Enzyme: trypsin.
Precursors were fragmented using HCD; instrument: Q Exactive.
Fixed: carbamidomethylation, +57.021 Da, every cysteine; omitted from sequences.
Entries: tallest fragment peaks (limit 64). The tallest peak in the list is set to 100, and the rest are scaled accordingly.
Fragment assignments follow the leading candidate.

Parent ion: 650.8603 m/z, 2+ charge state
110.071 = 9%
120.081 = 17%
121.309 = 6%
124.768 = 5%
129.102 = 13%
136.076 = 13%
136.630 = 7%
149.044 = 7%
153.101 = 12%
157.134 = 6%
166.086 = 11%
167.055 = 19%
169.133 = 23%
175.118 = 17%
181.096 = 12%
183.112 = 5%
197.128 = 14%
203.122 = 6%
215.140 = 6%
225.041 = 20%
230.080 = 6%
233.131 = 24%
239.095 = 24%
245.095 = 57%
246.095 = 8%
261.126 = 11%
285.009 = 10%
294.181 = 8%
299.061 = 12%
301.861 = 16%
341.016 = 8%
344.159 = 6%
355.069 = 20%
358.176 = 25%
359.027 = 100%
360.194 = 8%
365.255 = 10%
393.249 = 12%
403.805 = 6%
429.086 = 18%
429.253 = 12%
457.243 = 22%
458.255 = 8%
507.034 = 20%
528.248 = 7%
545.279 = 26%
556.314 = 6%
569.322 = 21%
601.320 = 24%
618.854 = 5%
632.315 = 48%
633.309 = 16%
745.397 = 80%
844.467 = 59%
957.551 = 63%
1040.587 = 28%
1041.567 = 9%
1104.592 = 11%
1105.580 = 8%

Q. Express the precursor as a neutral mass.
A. Applying (m/z − 1.00728) × 2 yields 1299.706 Da.

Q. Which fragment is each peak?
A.
mz,ion
169.13,a2
175.12,y1
197.13,b2
344.16,b3
358.18,int PM[Oxidation]L
360.19,int M[Oxidation]LV
393.25,b4-CH4SO
429.25,a4
457.24,b4
528.25,y4-NH3
545.28,y4
556.31,b5
569.32,y10-CH4SO^2
601.32,y10^2
618.85,prec-CH4SO^2
632.32,y5
745.40,y6
844.47,y7
957.55,y8
1040.59,y9-CH4SO
1104.59,y9

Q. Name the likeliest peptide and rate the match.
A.
* VPM[Oxidation]LVLSPWSR (0.99)

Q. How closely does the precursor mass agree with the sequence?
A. That is an error of +3.9 ppm, since the calculated m/z is 650.8577.